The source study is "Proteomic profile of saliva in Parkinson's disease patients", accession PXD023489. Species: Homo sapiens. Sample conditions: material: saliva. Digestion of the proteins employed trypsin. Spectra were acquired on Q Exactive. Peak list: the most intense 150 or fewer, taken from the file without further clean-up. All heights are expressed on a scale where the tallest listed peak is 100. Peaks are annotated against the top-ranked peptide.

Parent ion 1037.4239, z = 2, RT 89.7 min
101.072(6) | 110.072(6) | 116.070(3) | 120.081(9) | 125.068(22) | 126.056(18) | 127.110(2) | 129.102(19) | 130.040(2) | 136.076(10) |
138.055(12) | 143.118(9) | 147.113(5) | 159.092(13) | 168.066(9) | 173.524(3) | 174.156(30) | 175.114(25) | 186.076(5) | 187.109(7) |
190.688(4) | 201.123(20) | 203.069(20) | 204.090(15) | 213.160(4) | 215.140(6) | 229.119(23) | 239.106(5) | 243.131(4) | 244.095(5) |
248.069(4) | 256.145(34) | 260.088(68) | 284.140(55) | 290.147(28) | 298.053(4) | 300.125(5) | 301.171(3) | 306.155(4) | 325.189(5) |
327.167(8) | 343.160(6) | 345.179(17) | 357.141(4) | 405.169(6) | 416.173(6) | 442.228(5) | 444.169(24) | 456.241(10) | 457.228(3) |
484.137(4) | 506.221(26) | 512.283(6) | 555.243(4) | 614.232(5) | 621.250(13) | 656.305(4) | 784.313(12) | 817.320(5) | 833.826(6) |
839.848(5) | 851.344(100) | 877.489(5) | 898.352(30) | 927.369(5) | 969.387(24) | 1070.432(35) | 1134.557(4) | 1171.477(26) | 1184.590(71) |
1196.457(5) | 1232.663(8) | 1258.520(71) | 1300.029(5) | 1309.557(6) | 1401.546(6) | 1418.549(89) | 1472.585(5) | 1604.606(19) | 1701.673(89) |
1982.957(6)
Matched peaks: 136.08 -> Imm-Y; 159.09 -> Imm-W; 203.07 -> b2; 248.07 -> internal C[Carbamidomethyl]S; 256.15 -> internal PW-CO; 260.09 -> b3; 284.14 -> internal PW; 290.15 -> y2; 405.17 -> y3; 444.17 -> internal PWC[Carbamidomethyl]; 506.22 -> y4; 621.25 -> y5; 656.31 -> b6; 784.31 -> y6; 851.34 -> y14++; 898.35 -> y7; 969.39 -> y8; 1070.43 -> y9; 1171.48 -> y10; 1258.52 -> y11; 1418.55 -> y12; 1604.61 -> y13; 1701.67 -> y14
What it could be:
- SDGLPWC[Carbamidomethyl]STTANYDTDDR [very high, 99%]
Mods: carbamidomethylation on C7
Elemental formula: C85H124N24O35S
Calculated monoisotopic mass: 2072.8382 Da
Mass error: -2.4 ppm
Intensity explained: 61%
Bond coverage: 15 of 17
Source protein: Matrix metalloproteinase-9 (MMP9, P14780)
Observed mass: 2072.833 Da
Order not shown by the fragments: S1-D2, D17-R18